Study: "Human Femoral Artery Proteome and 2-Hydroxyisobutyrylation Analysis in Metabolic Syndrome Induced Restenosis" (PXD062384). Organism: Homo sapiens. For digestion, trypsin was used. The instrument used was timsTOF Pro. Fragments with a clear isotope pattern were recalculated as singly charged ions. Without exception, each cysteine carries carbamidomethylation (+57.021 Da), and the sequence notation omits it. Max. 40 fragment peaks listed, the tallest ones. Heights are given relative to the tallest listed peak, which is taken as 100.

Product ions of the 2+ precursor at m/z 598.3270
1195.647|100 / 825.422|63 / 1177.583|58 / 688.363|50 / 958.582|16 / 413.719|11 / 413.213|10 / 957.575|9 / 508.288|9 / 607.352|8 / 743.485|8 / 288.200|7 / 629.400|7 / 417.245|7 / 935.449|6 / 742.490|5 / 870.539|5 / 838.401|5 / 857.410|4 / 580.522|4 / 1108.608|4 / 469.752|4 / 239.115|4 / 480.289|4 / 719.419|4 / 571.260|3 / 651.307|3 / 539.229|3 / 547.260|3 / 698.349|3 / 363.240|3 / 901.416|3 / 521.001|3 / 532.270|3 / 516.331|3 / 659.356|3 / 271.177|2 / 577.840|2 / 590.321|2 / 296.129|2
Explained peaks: {"288.200": "y(2)", "417.245": "y(3)", "532.270": "y(4)", "688.363": "y(6)", "825.422": "y(7)", "413.213": "y(7)^2", "469.752": "y(8)^2", "1108.608": "y(10)", "508.288": "b(5)", "607.352": "b(6)", "271.177": "y(2)-17", "480.289": "a(5)", "1195.647": "p"}
Interpretation: SGLIHVGDELR
P(correct): 99%
Calculated monoisotopic mass: 1194.6357 Da
Error: +3.1 ppm
Matched intensity: 59%
Backbone bonds with an ion: 8 of 10
Observed mass: 1194.639 Da